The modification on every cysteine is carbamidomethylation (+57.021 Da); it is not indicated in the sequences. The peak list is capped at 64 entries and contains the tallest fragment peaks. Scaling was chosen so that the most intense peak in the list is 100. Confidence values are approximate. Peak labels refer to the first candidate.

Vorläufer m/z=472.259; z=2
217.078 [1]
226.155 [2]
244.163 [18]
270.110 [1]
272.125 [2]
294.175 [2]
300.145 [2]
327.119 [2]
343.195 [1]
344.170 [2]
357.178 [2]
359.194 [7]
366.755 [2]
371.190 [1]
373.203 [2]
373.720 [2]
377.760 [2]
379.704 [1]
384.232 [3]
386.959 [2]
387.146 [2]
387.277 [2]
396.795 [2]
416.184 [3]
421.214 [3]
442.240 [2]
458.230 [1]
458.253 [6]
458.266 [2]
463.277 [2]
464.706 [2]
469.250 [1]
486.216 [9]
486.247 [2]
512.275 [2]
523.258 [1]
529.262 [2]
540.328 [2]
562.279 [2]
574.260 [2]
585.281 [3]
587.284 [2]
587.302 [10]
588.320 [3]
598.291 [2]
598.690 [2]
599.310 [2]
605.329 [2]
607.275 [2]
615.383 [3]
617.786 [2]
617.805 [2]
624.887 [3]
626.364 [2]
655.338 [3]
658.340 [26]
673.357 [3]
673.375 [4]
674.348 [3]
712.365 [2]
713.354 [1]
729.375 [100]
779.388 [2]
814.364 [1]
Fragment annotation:
ion	m/z
y2-H2O	226.155
y2	244.163
AAE internal	272.125
y3	359.194
AAEV internal	371.190
y4	458.266
b5	486.247
y5	587.302
y6	658.340
y7-NH3	712.365
y7	729.375
b8-H2O	779.388
Proposed peptide: TLAAEVDPK
Estimated probability: 0.99
Other possibilities: none close
Mods: none | Explained intensity: 59% | Bond coverage: 6 of 8 | Measured neutral mass: 942.503 Da

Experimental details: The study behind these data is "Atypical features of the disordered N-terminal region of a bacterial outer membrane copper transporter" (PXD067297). The sample was sourced from Caulobacter vibrioides NA1000. Sample details: strain: NA1000; medium: PYE. Peptides were produced with trypsin as the protease. Instrument = timsTOF Pro.